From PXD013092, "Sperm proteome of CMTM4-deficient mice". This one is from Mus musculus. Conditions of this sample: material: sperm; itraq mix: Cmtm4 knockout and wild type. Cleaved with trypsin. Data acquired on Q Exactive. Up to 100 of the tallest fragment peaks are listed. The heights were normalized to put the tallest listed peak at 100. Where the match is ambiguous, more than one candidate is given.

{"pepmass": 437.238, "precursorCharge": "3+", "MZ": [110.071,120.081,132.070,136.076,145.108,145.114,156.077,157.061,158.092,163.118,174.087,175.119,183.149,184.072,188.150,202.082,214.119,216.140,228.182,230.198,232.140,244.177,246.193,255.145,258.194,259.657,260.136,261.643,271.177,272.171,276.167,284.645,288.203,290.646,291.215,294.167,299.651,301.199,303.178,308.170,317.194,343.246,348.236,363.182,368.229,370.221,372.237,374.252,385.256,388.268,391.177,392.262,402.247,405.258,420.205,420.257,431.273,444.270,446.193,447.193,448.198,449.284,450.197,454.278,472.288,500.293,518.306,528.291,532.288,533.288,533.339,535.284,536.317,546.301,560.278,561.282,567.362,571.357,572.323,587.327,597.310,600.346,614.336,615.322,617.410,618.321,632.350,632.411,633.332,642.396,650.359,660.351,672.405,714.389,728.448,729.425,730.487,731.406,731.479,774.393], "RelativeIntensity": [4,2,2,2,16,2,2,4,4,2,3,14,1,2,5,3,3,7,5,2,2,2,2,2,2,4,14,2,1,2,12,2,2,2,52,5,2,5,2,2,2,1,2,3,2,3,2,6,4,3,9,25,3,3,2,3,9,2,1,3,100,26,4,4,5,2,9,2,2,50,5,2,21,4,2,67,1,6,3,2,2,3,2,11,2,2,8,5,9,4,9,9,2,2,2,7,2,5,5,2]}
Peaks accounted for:
145.108,cleaved tag
174.087,internal NS-CO
184.072,internal NS-H2O
202.082,internal NS
214.119,internal VN
216.140,y3-H2O^2
232.140,a1
259.657,y4-H2O^2
260.136,b1
291.215,y1
363.182,a2
374.252,y2-H2O
391.177,b2
392.262,y2
420.205,a3
431.273,y3-H2O
448.198,b3
449.284,y3
518.306,y4-H2O
533.288,a4
536.317,y4
561.282,b4
632.350,y5-H2O
633.332,y5-NH3
650.359,y5
660.351,b5
774.393,b6
Peptide call: (itraq4)-DMGLVNSGTK(itraq4), 0.99
Mods: an iTRAQ 4-plex tag on the N-terminus and an iTRAQ 4-plex tag on K10
Explained intensity: 67%
Backbone bonds with an ion: 9 of 9
Observed mass: 1308.692 Da
Residues the ladder does not order: none